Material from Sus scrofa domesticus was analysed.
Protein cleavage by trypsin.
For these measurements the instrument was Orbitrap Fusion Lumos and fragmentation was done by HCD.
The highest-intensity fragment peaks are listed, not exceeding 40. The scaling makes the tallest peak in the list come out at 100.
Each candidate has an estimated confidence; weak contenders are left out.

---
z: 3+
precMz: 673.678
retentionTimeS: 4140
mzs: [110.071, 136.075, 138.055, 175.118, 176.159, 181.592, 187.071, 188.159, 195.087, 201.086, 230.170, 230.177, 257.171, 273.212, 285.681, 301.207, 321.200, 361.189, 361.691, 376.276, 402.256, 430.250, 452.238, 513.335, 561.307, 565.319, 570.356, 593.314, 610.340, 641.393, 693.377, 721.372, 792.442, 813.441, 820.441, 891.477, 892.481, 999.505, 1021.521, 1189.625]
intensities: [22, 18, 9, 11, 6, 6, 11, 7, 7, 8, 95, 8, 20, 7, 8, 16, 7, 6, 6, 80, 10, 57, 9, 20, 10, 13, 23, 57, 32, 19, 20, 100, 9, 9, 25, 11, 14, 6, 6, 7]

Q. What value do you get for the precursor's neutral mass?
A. Taking the proton mass 1.00728 off the m/z and then multiplying by 3 gives 2018.012 Da.

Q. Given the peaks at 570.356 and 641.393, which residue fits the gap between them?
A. Measured gap 71.037 versus residue mass 71.037: a match to alanine (A).

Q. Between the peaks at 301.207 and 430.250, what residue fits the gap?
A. gap=129.043; residue=glutamate (E); residue mass=129.043

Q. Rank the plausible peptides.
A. [TMT6plex]-AEYQVAEGEGDAGHK[TMT6plex] [secure]

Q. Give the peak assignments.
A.
mz,ion
376.28,y(1)
513.34,y(2)
257.17,y(2)++
570.36,y(3)
285.68,y(3)++
641.39,y(4)
321.20,y(4)++
813.44,y(6)
999.51,y(8)
301.21,b(1)
430.25,b(2)
593.31,b(3)
721.37,b(4)
820.44,b(5)
891.48,b(6)
273.21,a(1)
402.26,a(2)
565.32,a(3)
693.38,a(4)
792.44,a(5)
187.07,int. EG
195.09,int. GH
201.09,int. AE
110.07,immonium H
136.08,immonium Y
230.17,cleaved tag

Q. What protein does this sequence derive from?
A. Periaxin (PRX, A0A8D1Q964), residues 1252 to 1266; the same sequence is also encoded elsewhere (other genes: 2).